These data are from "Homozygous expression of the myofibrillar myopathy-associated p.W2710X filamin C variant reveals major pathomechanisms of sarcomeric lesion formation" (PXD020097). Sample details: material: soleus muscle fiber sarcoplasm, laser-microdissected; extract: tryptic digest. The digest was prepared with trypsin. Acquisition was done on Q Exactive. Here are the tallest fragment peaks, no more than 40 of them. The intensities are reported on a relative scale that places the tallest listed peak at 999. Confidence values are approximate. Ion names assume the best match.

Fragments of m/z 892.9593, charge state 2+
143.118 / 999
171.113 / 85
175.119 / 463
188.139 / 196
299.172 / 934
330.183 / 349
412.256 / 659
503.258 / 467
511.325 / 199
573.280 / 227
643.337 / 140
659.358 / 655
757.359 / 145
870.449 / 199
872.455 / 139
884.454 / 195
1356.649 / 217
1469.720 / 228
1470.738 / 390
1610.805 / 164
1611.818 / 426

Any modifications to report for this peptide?
Yes, as follows: carbamidomethylation on the N-terminus.

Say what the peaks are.
y1 +R	175.119
y4 +AQE	503.258
y5 +R	659.358
y9^2+	573.280
b1 +(cam)-I	171.113
b2 +Q	299.172
b3 +L	412.256
b4 +V	511.325
b13	1610.805
y6-NH3	757.359
y7-NH3	870.449
y11-NH3	1356.649
y12-NH3	1469.720
a1	143.118
parent-NH3^2+	884.454

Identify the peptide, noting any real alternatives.
(cam)-IQLVEEELDRAQER
Assignment confidence: 90%

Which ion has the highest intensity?
The ion a1 gives the peak at m/z 143.118; it corresponds to the first residue (I), charge 1+, minus CO.

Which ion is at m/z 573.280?
m/z 573.280 corresponds to y9^2+, i.e. the last 9 residues (EELDRAQER), charge 2+.

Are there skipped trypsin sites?
1; cleavage was missed after R10.